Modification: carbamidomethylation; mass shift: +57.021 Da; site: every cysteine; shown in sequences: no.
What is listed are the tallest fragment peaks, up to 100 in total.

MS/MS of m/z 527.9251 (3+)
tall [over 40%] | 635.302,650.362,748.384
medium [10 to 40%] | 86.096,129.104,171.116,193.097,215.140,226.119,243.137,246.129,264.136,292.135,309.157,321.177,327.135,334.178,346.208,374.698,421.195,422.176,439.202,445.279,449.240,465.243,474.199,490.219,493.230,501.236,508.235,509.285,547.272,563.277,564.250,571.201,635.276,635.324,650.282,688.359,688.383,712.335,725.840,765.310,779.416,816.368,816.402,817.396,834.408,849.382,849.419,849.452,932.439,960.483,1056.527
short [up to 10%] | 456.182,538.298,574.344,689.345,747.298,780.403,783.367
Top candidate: IGYSSPQTLADQSSK
Conf.: 99%
Next best: none found
Modified residues: none; Formula: C67H108N18O26; Calculated monoisotopic mass: 1580.7682 Da; Precursor mass error: -9.3 ppm; Bonds covered: 8 of 14; From protein: Fatty acid CoA ligase Acsl3 (ACSL3, O95573); Order taken from the database: I1-G2, P6-Q7, A10-D11, S13-K15
Assigned peaks:
- y6+, 635.302
- y7+, 748.384
- y4+, 449.240
- y8+, 849.419
- y14-H2O++, 725.840
- y10-H2O+, 1056.527
- imm(L/I), 86.096
- y3+, 321.177
- b8+, 834.408
- y9-NH3+, 960.483
- b5+, 508.235
- b8-H2O+, 816.402
- b2+, 171.116
- y7++, 374.698
- b3+, 334.178
- y1-H2O+, 129.104

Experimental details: Sample from Homo sapiens. The peptides come from proteins digested with trypsin. The mass spectrometer was TripleTOF 5600.